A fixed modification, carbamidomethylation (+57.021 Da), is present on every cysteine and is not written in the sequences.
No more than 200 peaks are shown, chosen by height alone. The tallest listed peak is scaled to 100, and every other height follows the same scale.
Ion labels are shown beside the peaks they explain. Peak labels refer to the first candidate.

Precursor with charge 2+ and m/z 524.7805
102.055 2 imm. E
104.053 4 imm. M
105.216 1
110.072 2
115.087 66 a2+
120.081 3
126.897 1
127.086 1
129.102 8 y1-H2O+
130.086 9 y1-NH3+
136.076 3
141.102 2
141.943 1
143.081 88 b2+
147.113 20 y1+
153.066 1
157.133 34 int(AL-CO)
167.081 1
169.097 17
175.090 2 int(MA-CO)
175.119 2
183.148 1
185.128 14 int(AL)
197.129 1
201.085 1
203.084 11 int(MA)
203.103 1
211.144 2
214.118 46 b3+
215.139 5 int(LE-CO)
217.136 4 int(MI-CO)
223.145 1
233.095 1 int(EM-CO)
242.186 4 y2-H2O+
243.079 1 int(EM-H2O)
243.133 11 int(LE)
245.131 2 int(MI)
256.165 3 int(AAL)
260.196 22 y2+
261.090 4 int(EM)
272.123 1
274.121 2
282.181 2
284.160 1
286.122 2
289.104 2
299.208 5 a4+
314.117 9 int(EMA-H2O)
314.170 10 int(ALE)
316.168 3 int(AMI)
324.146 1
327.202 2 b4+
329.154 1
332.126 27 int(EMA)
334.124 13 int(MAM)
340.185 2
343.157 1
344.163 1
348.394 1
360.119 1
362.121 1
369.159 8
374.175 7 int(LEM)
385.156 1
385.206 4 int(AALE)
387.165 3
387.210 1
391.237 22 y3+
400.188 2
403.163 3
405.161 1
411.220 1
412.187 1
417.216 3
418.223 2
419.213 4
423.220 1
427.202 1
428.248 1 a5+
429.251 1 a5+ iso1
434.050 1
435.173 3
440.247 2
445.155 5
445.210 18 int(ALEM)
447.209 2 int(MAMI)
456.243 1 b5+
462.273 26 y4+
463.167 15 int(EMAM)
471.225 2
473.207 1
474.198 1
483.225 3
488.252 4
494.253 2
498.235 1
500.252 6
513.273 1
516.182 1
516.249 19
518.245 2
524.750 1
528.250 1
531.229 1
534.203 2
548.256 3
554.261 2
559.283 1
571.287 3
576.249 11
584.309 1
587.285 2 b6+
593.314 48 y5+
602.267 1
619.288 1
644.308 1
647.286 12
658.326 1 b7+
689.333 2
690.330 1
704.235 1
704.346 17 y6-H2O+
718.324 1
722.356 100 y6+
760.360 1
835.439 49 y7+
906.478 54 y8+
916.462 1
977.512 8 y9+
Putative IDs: {"AAALEMAMIK": "confident"}
PTMs: none | Calculated mass: 1047.5457 Da | Error: +0.7 ppm | Share of listed intensity explained: 81% | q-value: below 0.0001 | Observed mass: 1047.546 Da

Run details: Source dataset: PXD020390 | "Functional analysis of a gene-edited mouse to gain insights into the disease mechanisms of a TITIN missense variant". Organism: Mus musculus. Proteins were proteolysed with trypsin. For these measurements the instrument was Q Exactive.